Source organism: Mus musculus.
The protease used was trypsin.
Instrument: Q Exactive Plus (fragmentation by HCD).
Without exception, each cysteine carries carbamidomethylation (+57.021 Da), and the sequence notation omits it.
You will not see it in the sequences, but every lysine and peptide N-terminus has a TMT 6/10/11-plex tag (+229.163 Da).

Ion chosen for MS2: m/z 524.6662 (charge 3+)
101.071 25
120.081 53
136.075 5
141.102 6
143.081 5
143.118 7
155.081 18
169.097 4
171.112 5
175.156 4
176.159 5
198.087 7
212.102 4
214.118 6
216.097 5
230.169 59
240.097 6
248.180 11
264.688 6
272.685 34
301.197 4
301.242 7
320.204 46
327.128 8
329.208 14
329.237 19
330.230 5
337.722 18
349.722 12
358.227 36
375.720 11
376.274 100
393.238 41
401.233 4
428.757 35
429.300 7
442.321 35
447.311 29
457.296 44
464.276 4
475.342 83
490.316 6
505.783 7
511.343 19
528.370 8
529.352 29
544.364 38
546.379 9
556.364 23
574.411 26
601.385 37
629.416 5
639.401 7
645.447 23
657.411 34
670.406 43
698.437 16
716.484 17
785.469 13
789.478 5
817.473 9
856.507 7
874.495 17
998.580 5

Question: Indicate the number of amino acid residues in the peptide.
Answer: 11 residues in total.

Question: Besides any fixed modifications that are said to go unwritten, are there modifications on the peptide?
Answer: The answer is no.

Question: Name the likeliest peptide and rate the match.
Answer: VLSQQAAAVVK, 99%

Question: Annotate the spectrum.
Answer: y1 (376.274), y2 (475.342), cleaved tag (230.169), b2 (442.321), b4 (657.411), b3 (529.352), y3 (574.411), imm Q (101.071), y4 (645.447), b1 (329.237), b3-H2O (511.343), y5 (716.484), b5 (785.469), a1 (301.242), b6 (856.507), b4-H2O (639.401), internal-AAA (214.118), a4 (629.416), b8 (998.580)

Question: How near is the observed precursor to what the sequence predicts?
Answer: The calculated m/z equals 524.6677; accordingly, the error equals -2.8 ppm.